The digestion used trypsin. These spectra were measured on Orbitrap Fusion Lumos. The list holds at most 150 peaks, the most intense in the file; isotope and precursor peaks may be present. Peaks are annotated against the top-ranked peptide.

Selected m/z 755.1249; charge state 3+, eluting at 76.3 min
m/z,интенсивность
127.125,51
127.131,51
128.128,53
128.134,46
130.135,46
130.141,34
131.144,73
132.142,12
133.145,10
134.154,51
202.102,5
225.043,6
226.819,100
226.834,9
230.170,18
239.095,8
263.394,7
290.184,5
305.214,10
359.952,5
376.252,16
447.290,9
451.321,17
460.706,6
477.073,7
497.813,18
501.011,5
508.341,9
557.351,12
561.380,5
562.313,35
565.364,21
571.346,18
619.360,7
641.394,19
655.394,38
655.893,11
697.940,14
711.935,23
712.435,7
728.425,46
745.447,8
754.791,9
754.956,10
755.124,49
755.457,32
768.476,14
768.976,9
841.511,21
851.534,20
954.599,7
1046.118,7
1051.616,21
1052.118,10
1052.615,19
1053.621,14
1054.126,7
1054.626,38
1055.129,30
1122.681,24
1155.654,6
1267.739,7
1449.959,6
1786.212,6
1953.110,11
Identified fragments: 451.32 -> y1 +K(tmtpro), 508.34 -> y2 +G, 565.36 -> y3 +G, 728.43 -> y4 +Y, 841.51 -> y5 +I, 954.60 -> y6 +I, 1122.68 -> y8 +PA, 851.53 -> y10^2+ +K(tmtpro)F, 376.25 -> b1 +(tmtpro)-A, 447.29 -> b2 +A, 562.31 -> b3 +N(deam), 497.81 -> b4^2+ +K(tmtpro), 571.35 -> b5^2+ +F, 655.39 -> b7^2+ +PA, 711.94 -> b8^2+ +I, 768.48 -> b9^2+ +I, 755.12 -> p^3+, 305.21 -> tag ion, 127.13 -> reporter, 127.13 -> reporter, 128.13 -> reporter, 128.13 -> reporter, 130.14 -> reporter, 130.14 -> reporter, 131.14 -> reporter, 132.14 -> reporter, 133.15 -> reporter, 134.15 -> reporter, 655.89 -> b7^2+ M+1, 712.44 -> b8^2+ M+1, 755.46 -> p^3+ M+1, 768.98 -> b9^2+ M+1
Top candidate: (tmtpro)-AAN(deam)K(tmtpro)FPAIIYGGK(tmtpro)
Assignment confidence: near certain
Not ruled out: none in contention
Theoretical neutral mass: 2262.3558 Da
Precursor mass error: -1.3 ppm
Stretches of unproven order: P6-A7